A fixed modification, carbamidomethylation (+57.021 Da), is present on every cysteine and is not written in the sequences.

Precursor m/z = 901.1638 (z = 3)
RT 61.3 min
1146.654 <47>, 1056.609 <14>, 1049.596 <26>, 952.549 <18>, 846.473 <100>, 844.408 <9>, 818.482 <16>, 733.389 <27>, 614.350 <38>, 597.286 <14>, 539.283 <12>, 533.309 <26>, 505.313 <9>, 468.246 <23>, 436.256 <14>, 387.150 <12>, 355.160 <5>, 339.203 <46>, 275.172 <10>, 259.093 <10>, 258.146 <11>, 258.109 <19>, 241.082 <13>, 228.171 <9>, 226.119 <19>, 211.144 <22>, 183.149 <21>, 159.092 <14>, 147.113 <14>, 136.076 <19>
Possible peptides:
1. PPLPQEAIPLQEELPPPQLPLEQK: 90%
Elemental formula: C125H201N29O37
Calculated monoisotopic mass: 2700.4738 Da
Error: -1.6 ppm
Intensity explained: 92%
Backbone bonds with an ion: 10 of 23
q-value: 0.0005
Cleavage: one end was not made by the enzyme
Order not shown by the fragments: P1-Q5, E6-A7, P9-L10, Q11-L14, P17-L19, P20-E22
Fragment matches:
- b8, 846.47
- y10, 1146.65
- int. LPQ, 339.20
- y5, 614.35
- b7, 733.39
- b5, 533.31
- y9, 1049.60
- int. LPQE, 468.25
- int. PL, 211.14
- int. PL-CO, 183.15
- int. QE, 258.11
- int. PQ, 226.12
- y8, 952.55
- a8, 818.48
- int. PLQEE, 597.29
- y1, 147.11
- b10, 1056.61
- int. PLPQ, 436.26
- int. EE-H2O, 241.08
- int. QEE, 387.15
- int. PQEAI, 539.28
- y2-NH3, 258.15
- int. EE, 259.09
- y2, 275.17
- a5, 505.31
- int. PQE, 355.16

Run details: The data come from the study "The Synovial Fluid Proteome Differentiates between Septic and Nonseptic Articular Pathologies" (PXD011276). Organism: Equus caballus. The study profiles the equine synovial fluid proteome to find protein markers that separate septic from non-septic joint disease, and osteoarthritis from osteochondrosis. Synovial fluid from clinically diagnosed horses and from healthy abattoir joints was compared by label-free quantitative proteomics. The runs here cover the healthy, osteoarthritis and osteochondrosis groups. Sample details: material: synovial fluid; health: healthy; collection: post mortem, abattoir; extract: ProteoMiner low-abundance protein enrichment, on-bead tryptic digest. The proteins underwent trypsin digestion. Mass spectrometer used: Q Exactive.